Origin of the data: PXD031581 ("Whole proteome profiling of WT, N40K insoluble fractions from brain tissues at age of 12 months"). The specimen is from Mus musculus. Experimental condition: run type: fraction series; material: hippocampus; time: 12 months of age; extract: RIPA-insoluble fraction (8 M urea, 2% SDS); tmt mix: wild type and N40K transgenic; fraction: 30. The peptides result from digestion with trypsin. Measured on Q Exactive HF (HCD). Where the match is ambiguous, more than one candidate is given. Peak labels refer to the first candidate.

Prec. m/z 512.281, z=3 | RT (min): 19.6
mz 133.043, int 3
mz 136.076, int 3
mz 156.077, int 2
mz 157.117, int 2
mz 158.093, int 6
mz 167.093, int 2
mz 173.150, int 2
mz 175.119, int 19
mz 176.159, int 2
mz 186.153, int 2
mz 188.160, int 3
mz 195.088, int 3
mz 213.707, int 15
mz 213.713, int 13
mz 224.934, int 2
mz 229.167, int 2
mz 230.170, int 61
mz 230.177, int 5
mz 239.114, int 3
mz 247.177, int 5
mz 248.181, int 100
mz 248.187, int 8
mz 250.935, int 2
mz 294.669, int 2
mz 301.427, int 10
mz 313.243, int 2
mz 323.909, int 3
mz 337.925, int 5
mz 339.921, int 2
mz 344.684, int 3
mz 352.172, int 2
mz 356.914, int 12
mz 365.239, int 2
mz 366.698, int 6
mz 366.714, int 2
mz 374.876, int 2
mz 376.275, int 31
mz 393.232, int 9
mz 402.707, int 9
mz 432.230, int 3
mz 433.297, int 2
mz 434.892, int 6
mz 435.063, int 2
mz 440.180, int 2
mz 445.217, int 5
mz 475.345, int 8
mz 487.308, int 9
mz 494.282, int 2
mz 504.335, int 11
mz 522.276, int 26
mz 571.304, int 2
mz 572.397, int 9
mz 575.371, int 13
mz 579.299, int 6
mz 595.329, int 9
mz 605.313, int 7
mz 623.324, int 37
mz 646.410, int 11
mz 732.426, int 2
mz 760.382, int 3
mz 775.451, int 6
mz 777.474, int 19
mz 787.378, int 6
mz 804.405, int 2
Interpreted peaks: {"376.275": "y_1 +K(+229.16)", "504.335": "y_2 +Q", "575.371": "y_3 +A", "646.410": "y_4 +A", "775.451": "y_5 +E", "393.232": "b_1 +(+229.16)-Y", "522.276": "b_2 +E", "623.324": "b_3 +T", "760.382": "b_4 +H", "445.217": "b_5 2+ +E", "487.308": "y_2-NH3", "605.313": "b_3-H2O", "365.239": "a_1", "494.282": "a_2", "595.329": "a_3", "136.076": "imm(Y)", "230.170": "tag ion"}
Peptide matches:
#1 (+229.16)-YETHEAAQK(+229.16): very strong
PTMs: a TMT 6/10/11-plex tag on the N-terminus and a TMT 6/10/11-plex tag on K9; Elemental formula: C62[13C]8H109N15[15N]2O21; Monoisotopic mass: 1533.8193 Da; Explained intensity: 43%; Bonds covered: 8 of 8; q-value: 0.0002; From protein: Polyadenylate-binding protein 5 (Pabpc5, Q8C7D3); Species: Mus musculus; Neutral mass: 1533.821 Da